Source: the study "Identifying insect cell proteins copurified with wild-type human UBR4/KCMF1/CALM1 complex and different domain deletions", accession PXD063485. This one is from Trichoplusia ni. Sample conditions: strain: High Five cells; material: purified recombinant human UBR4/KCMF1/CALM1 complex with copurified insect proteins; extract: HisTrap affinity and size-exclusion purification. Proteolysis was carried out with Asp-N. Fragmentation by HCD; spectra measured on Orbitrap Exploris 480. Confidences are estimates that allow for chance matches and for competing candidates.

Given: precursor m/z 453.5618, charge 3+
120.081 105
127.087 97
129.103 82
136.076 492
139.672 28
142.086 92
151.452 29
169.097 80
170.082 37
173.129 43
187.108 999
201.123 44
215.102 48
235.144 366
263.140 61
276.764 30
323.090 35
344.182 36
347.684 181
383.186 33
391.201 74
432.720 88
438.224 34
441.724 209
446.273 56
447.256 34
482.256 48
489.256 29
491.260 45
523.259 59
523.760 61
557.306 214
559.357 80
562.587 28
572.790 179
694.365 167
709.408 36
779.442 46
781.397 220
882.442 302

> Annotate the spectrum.
y3 +PEV = 344.182; y5 +GR = 557.306; y6 +H = 694.365; y6(2+) = 347.684; y7 +S = 781.397; y7(2+) = 391.201; y8 +T = 882.442; y8(2+) = 441.724; y9(2+) +V = 491.260; y10(2+) +Y = 572.790; b2 +DV = 215.102; y8-18(2+) = 432.720; y9-18(2+) = 482.256; a2 = 187.108; internal-VT-28 = 173.129; internal-VT = 201.123; internal-VY-28 = 235.144; internal-VY = 263.140; internal-SHGR = 438.224; imm. Y = 136.076

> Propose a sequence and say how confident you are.
DVYVTSHGRPEV
Conf.: confident

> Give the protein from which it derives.
Protein NDUFAF4 homolog (LOC113507543, A0A7E5WZ97), residues 74 to 85; it is shared, with other genes numbering 1.

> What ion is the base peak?
At m/z 187.108 the ion is a2, which denotes the first 2 residues (DV), charge 1+, minus CO.

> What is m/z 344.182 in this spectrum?
The peak at m/z 344.182 comes from y3, that is, the last 3 residues (PEV), charge 1+.